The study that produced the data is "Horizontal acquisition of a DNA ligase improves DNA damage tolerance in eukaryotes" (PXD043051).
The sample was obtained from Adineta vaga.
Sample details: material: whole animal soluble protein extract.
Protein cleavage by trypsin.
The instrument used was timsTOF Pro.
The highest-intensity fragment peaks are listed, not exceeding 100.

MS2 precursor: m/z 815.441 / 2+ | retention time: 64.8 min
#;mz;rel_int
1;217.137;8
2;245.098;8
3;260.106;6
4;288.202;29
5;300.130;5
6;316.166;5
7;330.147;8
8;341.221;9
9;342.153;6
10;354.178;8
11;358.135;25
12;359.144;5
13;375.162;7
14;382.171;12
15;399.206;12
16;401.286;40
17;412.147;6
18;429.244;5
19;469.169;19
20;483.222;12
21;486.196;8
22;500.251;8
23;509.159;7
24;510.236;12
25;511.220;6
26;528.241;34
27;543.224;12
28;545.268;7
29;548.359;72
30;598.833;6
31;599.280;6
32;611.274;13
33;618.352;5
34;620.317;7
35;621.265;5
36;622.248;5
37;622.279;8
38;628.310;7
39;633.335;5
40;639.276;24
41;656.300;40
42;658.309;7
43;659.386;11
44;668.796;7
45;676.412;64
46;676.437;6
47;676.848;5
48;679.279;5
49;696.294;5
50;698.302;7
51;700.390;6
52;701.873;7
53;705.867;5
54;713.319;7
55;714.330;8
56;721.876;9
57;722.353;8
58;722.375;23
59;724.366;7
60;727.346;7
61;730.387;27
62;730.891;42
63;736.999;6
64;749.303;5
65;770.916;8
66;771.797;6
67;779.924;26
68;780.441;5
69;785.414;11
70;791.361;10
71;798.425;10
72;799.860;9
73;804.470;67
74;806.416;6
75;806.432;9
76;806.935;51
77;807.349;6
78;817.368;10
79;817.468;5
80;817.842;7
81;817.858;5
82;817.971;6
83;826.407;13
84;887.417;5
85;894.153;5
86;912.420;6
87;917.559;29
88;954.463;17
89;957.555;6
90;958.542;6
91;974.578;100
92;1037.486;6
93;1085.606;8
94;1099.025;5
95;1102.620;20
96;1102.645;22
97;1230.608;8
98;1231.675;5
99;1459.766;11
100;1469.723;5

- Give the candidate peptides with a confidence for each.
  {"AVGGNEQGLQQFLLR": "very high"}

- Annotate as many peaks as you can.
  y2 at 288.202 | int. GGNE at 358.135 | b5-NH3 at 382.171 | b5 at 399.206 | y3 at 401.286 | b6-H2O at 510.236 | b6-NH3 at 511.220 | b6 at 528.241 | y4 at 548.359 | b7-NH3 at 639.276 | b7 at 656.300 | y5-NH3 at 659.386 | y5 at 676.412 | b8-NH3 at 696.294 | y12++ at 701.873 | b8 at 713.319 | y13-NH3++ at 721.876 | y13++ at 730.387 | y13++ iso1 at 730.891 | y14-H2O++ at 770.916 | y14++ at 779.924 | y6 at 804.470 | prec-H2O++ at 806.432 | prec-NH3++ at 806.935 | b9 at 826.407 | y7 at 917.559 | b10 at 954.463 | y8-NH3 at 957.555 | y8 at 974.578 | y9-NH3 at 1085.606 | y9 at 1102.645 | y10 at 1231.675 | y13 at 1459.766

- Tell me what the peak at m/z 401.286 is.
  The annotation at m/z 401.286 is y3, which stands for the last 3 residues (LLR), charge 1+.

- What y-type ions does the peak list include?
  y2, y3, y4, y5, y6, y7, y8, y9, y10, y12, y13 and y14.